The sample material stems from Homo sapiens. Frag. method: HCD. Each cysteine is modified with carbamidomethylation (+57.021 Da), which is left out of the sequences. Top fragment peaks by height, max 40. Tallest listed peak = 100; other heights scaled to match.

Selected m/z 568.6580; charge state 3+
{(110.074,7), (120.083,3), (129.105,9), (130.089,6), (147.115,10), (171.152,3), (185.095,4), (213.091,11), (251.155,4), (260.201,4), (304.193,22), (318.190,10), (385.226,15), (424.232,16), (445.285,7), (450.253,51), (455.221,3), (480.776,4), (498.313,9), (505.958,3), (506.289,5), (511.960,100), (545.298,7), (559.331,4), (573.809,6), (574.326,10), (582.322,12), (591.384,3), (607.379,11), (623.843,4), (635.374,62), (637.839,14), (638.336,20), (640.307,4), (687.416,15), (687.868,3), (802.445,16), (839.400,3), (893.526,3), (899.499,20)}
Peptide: (+42.01)-KLRDLHPDLEGQLK, probability 0.99
Neutral mass: 1702.952 Da; Residues the ladder does not order: L2-H6, G11-Q12
Peak identities: y1 (147.12), y2 (260.20), y4 (445.29), y5 (574.33), y6 (687.42), y7 (802.45), y8 (899.50), y8²⁺ (450.25), y13³⁺ (511.96), y1-H2O (129.11), y1-NH3 (130.09), internal-LRD (385.23), internal-PDLE (455.22), internal-LRDL (498.31), internal-PDLEGQ (640.31), imm H (110.07)